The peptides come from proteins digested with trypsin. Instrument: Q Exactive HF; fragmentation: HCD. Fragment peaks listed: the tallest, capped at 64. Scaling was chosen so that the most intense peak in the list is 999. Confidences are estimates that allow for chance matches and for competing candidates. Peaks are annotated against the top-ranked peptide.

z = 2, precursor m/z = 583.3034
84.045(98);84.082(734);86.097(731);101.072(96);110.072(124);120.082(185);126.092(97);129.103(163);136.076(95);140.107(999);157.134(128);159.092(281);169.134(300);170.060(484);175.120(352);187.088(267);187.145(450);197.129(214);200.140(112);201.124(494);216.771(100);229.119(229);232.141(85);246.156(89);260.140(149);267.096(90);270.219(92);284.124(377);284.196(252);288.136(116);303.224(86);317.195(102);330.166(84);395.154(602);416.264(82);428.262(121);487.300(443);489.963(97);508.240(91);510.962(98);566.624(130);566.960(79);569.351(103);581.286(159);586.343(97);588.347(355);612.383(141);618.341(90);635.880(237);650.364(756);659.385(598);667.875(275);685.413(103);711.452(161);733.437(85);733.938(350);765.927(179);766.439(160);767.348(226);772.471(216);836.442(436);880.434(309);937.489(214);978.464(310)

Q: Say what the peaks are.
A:
175.12	y1
232.14	y2
416.26	y3
487.30	y4
650.36	y5
836.44	y6
937.49	y7
229.12	b2
330.17	b3
201.12	a2
86.10	immonium L/I
136.08	immonium Y
159.09	immonium W

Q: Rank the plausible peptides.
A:
* DLTWYAK(+56.03)GR (0.90)

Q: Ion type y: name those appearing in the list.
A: y1, y2, y3, y4, y5, y6 and y7.